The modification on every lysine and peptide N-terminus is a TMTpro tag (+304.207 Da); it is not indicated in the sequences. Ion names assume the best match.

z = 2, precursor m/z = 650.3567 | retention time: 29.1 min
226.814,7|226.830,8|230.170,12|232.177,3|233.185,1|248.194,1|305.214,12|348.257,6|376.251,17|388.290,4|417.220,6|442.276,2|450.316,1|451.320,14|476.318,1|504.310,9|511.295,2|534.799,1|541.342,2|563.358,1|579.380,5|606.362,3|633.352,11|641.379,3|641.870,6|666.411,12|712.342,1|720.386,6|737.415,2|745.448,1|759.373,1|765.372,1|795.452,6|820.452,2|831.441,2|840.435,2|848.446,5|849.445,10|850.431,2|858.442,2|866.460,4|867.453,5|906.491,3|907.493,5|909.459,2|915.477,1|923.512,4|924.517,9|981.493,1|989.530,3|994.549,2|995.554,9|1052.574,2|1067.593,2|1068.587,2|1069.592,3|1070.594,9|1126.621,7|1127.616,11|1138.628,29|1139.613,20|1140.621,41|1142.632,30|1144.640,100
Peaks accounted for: y4 (417.220); y7 +LND (759.373); y8 +V (858.442); b1 +H (442.276); b2 +V (541.342); b7 (1068.587); y8-18 (840.435); b5-17 (866.460); tag ion (305.214)
Candidates, best first:
  HVLNDNAGR | 0.90
Modified residues: only the fixed ones | Chemical formula: C48[13C]7H91N17[15N]2O17 | Theoretical neutral mass: 1298.7016 Da | Mass error: -2.1 ppm | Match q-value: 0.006 | Species: Bdellovibrio bacteriovorus

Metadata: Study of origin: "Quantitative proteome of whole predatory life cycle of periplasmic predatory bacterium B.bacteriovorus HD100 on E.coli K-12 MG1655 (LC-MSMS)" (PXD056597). Source organism: Bdellovibrio bacteriovorus HD100. Recorded for this sample: strain: HD100 and K-12 MG1655; material: cell pellet; genotype: wild type; medium: Ca/HEPES buffer. Proteins were subjected to digestion with trypsin. Data were collected on Orbitrap Fusion Lumos.